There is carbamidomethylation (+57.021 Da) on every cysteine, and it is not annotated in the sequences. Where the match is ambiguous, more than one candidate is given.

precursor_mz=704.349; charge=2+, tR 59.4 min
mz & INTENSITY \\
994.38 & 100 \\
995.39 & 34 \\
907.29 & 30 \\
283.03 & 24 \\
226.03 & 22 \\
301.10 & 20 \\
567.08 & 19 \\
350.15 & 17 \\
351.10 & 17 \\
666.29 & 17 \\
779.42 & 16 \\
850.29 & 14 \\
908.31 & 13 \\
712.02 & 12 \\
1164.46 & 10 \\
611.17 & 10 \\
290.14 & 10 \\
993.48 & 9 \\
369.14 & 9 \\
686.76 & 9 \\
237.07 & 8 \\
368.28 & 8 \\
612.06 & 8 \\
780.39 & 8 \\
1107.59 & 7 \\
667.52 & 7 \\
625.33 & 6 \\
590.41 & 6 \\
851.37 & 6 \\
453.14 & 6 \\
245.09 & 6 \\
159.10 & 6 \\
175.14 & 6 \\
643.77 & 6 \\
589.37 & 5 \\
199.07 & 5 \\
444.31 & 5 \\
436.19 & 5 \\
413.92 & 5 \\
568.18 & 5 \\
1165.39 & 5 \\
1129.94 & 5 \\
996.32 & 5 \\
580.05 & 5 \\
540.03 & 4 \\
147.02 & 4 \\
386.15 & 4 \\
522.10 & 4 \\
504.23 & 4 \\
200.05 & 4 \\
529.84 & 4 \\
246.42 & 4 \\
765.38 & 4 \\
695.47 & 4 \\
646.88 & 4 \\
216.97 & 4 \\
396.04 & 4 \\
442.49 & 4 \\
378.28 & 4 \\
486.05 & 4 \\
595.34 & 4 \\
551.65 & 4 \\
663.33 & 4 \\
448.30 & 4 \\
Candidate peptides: {"ENGISGALVNYN[Deamidated]R": "98%"}
Modified residues: deamidation on N12 | Monoisotopic mass: 1406.6790 Da | Backbone bonds with an ion: 11 of 12 | Protein: R-phenyllactate dehydratase, medium subunit (fldB, D6GTN5) | Position in protein: 345-357 | Order not shown by the fragments: E1-N2
Ions assigned: 175.14 is y1, 290.14 is y2, 453.14 is y3, 567.08 is y4, 666.29 is y5, 779.42 is y6, 850.29 is y7, 907.29 is y8, 994.38 is y9, 1107.59 is y10, 1164.46 is y11, 301.10 is b3, 436.19 is y3-NH3, 226.03 is b2-H2O, 283.03 is b3-H2O, 396.04 is b4-H2O, 540.03 is b6-H2O, 611.17 is b7-H2O, 386.15 is a4, 568.18 is y4 13C, 780.39 is y6 13C, 851.37 is y7 13C, 908.31 is y8 13C, 995.39 is y9 13C, 1165.39 is y11 13C

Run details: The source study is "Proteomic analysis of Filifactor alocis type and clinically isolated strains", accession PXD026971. The analysed material came from Filifactor alocis. The peptides result from digestion with trypsin. Peptides were fragmented with HCD and the spectra were recorded on Orbitrap Fusion. Fragment tolerance: 0.5 m/z.